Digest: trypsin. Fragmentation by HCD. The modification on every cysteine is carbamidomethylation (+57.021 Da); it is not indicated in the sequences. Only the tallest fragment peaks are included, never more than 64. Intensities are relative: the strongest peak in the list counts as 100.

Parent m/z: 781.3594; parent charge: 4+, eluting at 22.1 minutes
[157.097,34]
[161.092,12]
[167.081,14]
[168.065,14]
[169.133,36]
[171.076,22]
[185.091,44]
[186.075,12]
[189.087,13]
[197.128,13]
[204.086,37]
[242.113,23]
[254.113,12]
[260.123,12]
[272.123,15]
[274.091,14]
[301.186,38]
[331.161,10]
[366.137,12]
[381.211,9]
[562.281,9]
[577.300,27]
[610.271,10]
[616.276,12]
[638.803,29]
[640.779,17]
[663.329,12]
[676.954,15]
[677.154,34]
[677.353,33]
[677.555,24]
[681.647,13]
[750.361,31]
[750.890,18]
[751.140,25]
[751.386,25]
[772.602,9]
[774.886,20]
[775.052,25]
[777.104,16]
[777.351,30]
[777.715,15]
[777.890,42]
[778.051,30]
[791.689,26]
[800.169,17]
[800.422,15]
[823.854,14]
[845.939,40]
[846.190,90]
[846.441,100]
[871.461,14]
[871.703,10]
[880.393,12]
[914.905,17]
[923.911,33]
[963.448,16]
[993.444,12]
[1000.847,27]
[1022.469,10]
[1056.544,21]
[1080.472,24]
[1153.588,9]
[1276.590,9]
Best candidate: SPSPSSPAAVN[Deamidated]HHSSSDISPVSNESTSSSPGK
Estimated probability: 70%
Measured neutral mass: 3121.408 Da
Annotation: {"301.186": "y(3)", "562.281": "y(6)", "663.329": "y(7)", "750.361": "y(8)", "993.444": "y(10)", "1080.472": "y(11)", "1276.590": "y(13)", "638.803": "y(13) 2+", "185.091": "b(2)", "272.123": "b(3)", "823.854": "b(17) 2+", "880.393": "b(18) 2+", "923.911": "b(19) 2+", "616.276": "b(19) 3+", "681.647": "b(21) 3+", "791.689": "b(24) 3+", "167.081": "b(2)-H2O", "254.113": "b(3)-H2O", "914.905": "b(19)-H2O 2+", "157.097": "a(2)", "777.104": "parent-NH3 4+", "242.113": "int(SPG)", "777.351": "parent-NH3 4+ 13C"}